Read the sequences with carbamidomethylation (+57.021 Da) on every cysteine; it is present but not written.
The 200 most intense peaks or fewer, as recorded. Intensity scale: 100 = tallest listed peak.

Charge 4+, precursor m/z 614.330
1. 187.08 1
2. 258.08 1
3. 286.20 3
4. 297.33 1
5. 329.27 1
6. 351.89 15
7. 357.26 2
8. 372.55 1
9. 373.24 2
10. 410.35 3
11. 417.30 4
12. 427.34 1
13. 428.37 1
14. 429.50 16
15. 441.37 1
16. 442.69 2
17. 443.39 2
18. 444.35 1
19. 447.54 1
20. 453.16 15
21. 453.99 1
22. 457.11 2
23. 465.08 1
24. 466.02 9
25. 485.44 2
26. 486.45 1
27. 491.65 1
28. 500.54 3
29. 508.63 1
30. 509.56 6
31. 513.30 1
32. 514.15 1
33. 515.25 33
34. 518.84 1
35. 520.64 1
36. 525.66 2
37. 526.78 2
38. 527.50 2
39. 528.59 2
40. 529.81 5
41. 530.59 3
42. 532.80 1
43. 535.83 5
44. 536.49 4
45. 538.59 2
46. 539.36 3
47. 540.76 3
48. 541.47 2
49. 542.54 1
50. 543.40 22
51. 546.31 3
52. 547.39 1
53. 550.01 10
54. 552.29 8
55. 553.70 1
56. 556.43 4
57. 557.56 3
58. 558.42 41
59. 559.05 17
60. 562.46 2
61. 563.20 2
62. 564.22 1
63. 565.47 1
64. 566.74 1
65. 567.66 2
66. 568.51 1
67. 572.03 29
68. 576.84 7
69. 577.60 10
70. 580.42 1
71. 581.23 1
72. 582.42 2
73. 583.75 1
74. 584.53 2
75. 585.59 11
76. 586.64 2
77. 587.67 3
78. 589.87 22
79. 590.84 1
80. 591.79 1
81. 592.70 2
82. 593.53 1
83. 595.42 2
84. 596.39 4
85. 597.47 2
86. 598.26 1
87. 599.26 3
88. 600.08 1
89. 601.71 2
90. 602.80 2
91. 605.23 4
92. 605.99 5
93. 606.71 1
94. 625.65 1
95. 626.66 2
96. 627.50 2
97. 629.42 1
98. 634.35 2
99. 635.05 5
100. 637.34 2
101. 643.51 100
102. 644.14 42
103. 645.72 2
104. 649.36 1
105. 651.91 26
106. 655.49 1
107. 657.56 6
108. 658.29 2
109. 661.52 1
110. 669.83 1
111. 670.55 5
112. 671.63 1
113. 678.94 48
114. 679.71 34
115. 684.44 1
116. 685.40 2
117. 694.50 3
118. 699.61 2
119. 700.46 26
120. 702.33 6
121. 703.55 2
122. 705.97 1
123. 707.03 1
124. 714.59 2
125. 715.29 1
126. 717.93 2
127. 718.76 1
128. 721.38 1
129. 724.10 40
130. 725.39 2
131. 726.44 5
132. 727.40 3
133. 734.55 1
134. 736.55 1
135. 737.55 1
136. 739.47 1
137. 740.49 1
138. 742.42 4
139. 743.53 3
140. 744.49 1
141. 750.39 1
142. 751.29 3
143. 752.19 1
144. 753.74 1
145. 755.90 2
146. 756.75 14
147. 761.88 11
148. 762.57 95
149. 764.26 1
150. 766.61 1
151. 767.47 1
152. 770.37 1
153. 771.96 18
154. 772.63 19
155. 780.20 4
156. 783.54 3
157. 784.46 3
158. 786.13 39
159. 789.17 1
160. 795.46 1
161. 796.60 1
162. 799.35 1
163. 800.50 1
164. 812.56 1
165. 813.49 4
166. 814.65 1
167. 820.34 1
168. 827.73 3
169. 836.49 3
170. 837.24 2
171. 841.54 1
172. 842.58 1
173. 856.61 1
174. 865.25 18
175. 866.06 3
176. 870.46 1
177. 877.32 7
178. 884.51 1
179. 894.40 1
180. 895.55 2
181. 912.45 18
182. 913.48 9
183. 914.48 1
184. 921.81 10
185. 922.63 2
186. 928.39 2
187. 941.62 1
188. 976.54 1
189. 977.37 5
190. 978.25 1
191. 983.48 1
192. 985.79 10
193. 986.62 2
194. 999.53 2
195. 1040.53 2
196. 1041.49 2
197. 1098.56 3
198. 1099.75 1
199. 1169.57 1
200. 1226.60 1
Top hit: VADAKQLGEWAGLGKIDREGNAR
Confidence: 99%
Next best: -
Modified residues: none
Formula: C105H172N34O34
Calculated monoisotopic mass: 2453.2775 Da
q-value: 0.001
Protein match: Small ribosomal subunit protein eS12 (RPS12, P48589)
Measured neutral mass: 2453.291 Da
Stretches of unproven order: A2-D3, G12-K15, I16-D17, G20-R23
Identified fragments: [(286.20, "b3"), (351.89, "y6^2+"), (357.26, "b4"), (417.30, "y4"), (429.50, "y12^3+"), (453.16, "y13^3+"), (466.02, "y8^2+"), (515.25, "y14^3+"), (546.31, "y5"), (550.01, "b10^2+"), (558.42, "y10^2+ or y15^3+"), (585.59, "b11^2+"), (643.51, "y12^2+"), (678.94, "y13^2+"), (700.46, "y19^3+"), (702.33, "y6"), (724.10, "y20^3+"), (726.44, "b7"), (727.40, "b7 iso1"), (771.96, "y14^2+"), (783.54, "b8"), (786.13, "y22^3+"), (836.49, "y15^2+"), (865.25, "y16^2+"), (921.81, "y17^2+"), (985.79, "y18^2+")]

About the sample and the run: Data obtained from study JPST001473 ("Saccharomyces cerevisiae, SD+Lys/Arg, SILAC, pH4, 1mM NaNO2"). The specimen is from Saccharomyces cerevisiae. Sample conditions: material: whole cells; medium: SD medium pH 4.0 with arginine and lysine; time: 1 h; extract: SDS-PAGE gel slice, trypsin digest; silac mix: light untreated control and heavy 1 mM NaNO2. Enzyme used for proteolysis: trypsin. How were the spectra acquired? On LTQ Orbitrap, using CID. Fragment tolerance: 0.5 m/z.